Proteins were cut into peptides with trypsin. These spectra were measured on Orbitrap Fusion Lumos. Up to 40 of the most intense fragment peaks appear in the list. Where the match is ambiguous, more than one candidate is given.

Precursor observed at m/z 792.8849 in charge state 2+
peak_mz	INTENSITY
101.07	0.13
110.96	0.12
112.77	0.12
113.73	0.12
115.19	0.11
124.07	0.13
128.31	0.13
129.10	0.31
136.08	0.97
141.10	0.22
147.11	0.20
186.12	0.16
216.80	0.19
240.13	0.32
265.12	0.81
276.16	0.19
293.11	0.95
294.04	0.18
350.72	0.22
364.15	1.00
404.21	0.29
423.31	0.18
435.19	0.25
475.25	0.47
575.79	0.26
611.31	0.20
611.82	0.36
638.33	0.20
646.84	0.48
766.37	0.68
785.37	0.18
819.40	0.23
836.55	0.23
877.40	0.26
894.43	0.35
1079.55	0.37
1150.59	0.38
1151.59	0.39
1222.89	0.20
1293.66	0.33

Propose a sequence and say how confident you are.
YEAAAK[Carbamidomethyl]QYQAGAEK (probable)

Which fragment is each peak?
  101.07 immonium Q
  129.10 y1-H2O
  136.08 immonium Y
  147.11 y1
  265.12 a2
  276.16 y2
  293.11 b2
  364.15 b3
  404.21 y4
  435.19 b4
  475.25 y5
  575.79 y10++
  611.31 y11++
  638.33 y12-NH3++
  646.84 y12++
  766.37 y7
  819.40 b7
  877.40 y8-NH3
  894.43 y8
  1079.55 y9
  1150.59 y10
  1151.59 y10 isotope

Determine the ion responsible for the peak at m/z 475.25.
The ion observed at m/z 475.25 is y5. It represents the last 5 residues (AGAEK), charge 1+.

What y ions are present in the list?
y1, y2, y4, y5, y7, y8, y9, y10, y11 and y12.

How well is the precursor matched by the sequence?
Expected m/z 792.8863; deviation -1.7 ppm.

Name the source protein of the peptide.
Outer membrane protein beta-barrel domain-containing protein (CTM59_11405, A0A2M8TIR3), residues 278 to 291 (shared; other genes: 6).